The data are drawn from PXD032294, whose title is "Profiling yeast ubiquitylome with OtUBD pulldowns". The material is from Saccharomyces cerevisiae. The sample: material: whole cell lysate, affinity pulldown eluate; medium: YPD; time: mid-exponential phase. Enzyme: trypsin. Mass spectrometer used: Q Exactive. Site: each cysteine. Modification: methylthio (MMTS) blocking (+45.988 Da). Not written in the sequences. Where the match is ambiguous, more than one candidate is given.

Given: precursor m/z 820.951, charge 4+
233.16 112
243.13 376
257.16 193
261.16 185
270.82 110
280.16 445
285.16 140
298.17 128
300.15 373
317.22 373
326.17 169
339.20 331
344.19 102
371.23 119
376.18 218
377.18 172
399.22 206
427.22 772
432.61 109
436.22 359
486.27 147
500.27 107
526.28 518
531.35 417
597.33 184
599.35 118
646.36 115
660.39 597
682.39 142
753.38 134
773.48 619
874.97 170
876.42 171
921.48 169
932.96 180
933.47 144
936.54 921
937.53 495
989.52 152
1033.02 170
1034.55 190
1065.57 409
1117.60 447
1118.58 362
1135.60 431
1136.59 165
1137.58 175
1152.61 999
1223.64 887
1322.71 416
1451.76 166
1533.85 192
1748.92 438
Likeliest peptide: SKGYPIQFLTIGAGVPSLEVASEYIETLGLK - 99%
Molecular formula: C152H242N34O46 | Calculated mass: 3279.7642 Da | Matched intensity: 75% | Organism: Saccharomyces cerevisiae
Labelled peaks:
317.22,y3
531.35,y5
660.39,y6
773.48,y7
936.54,y8
1065.57,y9
1152.61,y10
1223.64,y11
1322.71,y12
1451.76,y13
1748.92,y16
874.97,y16^2
436.22,b4
646.36,b6
921.48,b8
1034.55,b9
1135.60,b10
1117.60,b10-18
1118.58,b10-17
243.13,int(LE)
280.16,int(PSL-18)
285.16,int(GAGV)
298.17,int(PSL)
300.15,int(EVA)
339.20,int(PIQ)
427.22,int(PSLE)
486.27,int(PIQF)
526.28,int(PSLEV)
597.33,int(PSLEVA)
599.35,int(PIQFL)